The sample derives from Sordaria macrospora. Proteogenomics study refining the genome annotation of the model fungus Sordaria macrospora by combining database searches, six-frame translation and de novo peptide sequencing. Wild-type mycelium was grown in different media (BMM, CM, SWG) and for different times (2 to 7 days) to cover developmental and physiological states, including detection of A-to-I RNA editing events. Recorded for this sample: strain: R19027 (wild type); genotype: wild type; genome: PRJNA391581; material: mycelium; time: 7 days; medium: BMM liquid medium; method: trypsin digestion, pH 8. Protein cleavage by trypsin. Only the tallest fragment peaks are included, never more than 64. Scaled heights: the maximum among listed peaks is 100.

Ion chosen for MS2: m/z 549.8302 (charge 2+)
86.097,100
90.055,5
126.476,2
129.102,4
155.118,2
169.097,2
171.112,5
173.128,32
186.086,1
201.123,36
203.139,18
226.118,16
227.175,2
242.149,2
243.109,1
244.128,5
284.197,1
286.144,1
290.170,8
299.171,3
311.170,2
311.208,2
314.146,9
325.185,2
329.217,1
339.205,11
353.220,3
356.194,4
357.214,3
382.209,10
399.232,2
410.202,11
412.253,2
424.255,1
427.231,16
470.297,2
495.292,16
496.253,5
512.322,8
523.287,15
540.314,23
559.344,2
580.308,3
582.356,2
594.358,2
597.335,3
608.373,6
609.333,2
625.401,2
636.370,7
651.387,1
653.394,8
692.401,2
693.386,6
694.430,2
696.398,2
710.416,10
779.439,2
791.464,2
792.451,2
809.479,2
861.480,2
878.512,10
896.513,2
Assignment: LGANAILGVSLA (prob. 99%)
PTMs: none
Mass error: +1.3 ppm
Share of listed intensity explained: 79%
Bonds covered: 10 of 11
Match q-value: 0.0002
Neutral mass: 1097.646 Da
Cleavage: one end was not made by the enzyme
Identified fragments: 90.06 y1, 203.14 y2, 290.17 y3, 559.34 y6, 171.11 b2, 242.15 b3, 356.19 b4, 427.23 b5, 540.31 b6, 653.39 b7, 710.42 b8, 809.48 b9, 896.51 b10, 410.20 b5-17, 523.29 b6-17, 636.37 b7-17, 692.40 b8-18, 693.39 b8-17, 791.46 b9-18, 792.45 b9-17, 878.51 b10-18, 399.23 a5, 625.40 a7, 173.13 int(SL-28), 186.09 int(AN), 201.12 int(SL), 226.12 int(GVS-18), 227.18 int(IL), 243.11 int(GAN), 244.13 int(GVS), 284.20 int(ILG), 299.17 int(NAI), 314.15 int(GANA), 357.21 int(LGVS), 412.25 int(NAIL), 86.10 Imm-L/I